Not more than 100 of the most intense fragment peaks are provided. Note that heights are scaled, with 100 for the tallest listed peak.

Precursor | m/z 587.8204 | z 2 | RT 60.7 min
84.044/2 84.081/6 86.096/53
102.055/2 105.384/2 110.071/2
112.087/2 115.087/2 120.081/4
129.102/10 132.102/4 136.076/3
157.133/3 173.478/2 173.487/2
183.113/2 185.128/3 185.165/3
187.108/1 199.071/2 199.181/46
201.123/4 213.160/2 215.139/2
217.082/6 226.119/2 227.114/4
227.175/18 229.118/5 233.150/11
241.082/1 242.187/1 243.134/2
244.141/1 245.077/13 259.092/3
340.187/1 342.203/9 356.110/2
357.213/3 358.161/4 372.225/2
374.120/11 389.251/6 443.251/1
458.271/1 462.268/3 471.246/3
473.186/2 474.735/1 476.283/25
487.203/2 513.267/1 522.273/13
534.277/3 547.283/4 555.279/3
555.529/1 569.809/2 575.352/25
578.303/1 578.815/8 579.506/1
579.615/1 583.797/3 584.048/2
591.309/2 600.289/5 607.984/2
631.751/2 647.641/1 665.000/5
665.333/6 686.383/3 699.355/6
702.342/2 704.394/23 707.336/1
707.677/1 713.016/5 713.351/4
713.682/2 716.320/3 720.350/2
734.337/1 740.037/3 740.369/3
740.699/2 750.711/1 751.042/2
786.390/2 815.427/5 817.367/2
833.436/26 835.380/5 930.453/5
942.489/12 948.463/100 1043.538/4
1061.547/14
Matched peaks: imm. E-H2O (84.044), imm. L/I (86.096), imm. E (102.055), imm. R-NH3 (112.087), y1 (132.102), VS internal (187.108), a2 (199.181), LD-CO internal (201.123), y2-H2O (215.139), DE-CO internal (217.082), b2 (227.175), LD internal (229.118), y2 (233.150), EE-H2O internal (241.082), SR internal (244.141), DE internal (245.077), EE internal (259.092), b3 (342.203), DEE-H2O internal (356.110), LDE internal (358.161), y3-NH3 (372.225), DEE internal (374.120), y3 (389.251), a4 (443.251), y4-H2O (458.271), b4 (471.246), DEEV internal (473.186), y8++ (474.735), y4 (476.283), LDEE internal (487.203), b9-H2O++ (513.267), b9++ (522.273), y5 (575.352), prec-H2O++ (578.815), b5 (600.289), y6-H2O (686.383), b6 (699.355), y6 (704.394), b7 (786.390), y7-H2O (815.427), y7 (833.436), y8-H2O (930.453), b8 (942.489), y8 (948.463), b9 (1043.538), y9 (1061.547)
Putative peptide: LLDEEVSRTL
Reliability: very strong, 99%
Not ruled out: n/a
Modifications: none
Monoisotopic mass: 1173.6241 Da
Protein match: 7SK snRNA methylphosphate capping enzyme (MEPCE, Q7L2J0)
Location: 200-209
Observed mass: 1173.626 Da

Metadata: The sample is from Homo sapiens. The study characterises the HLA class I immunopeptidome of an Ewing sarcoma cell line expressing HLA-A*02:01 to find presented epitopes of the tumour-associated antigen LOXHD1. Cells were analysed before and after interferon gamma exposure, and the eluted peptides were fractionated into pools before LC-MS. Experimental condition: run type: fraction series; strain: SK-N-MC expressing HLA-A*02:01; material: cells; health: Ewing sarcoma; treatment: interferon gamma; dose: 100 IU/mL; time: 24 h; extract: HLA class I peptides (bb7.2 immunoprecipitation); fraction: 9. The workflow contained no protease digestion step. How were the spectra acquired? On Orbitrap Fusion, using HCD.